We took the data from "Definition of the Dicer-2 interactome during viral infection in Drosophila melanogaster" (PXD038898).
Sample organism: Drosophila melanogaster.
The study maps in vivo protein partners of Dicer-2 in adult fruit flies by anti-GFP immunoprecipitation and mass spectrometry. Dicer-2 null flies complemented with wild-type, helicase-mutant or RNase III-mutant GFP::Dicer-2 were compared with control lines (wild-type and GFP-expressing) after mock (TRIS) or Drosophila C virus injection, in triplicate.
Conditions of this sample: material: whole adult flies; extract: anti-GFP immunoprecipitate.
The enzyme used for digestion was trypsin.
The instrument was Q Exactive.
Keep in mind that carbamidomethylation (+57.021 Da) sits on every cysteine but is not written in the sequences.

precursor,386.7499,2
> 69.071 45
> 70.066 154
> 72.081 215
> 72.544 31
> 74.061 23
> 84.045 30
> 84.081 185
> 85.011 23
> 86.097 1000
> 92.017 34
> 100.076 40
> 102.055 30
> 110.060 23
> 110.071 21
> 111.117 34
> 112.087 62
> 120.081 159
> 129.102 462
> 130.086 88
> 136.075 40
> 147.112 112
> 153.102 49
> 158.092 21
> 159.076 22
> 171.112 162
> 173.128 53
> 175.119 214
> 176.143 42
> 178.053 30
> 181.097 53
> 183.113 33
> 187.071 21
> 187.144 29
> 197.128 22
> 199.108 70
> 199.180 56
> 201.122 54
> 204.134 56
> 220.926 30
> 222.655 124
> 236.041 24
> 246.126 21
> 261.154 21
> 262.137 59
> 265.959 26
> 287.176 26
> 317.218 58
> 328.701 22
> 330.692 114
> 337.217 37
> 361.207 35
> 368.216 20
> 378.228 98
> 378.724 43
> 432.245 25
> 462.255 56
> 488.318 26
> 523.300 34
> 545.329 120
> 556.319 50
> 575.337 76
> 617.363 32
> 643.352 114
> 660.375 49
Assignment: VKLDIGK
Confidence: confident, 99%
Modifications: none | Chemical formula: C35H65N9O10 | Calculated mass: 771.4854 Da | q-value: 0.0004 | Source protein: Phosphatidylinositol 5-phosphate 4-kinase, isoform A (PIP4K, Q8SXX1) | Location: 241-247 | Taxon: Drosophila melanogaster | Observed mass: 771.485 Da | Order not shown by the fragments: none
Peak identities:
- 147.112: y1
- 204.134: y2
- 317.218: y3
- 432.245: y4
- 545.329: y5
- 337.217: y6(2+)
- 129.102: y1-18
- 130.086: y1-17
- 328.701: y6-17(2+)
- 72.081: immonium V
- 84.081: immonium K-17
- 86.097: immonium L/I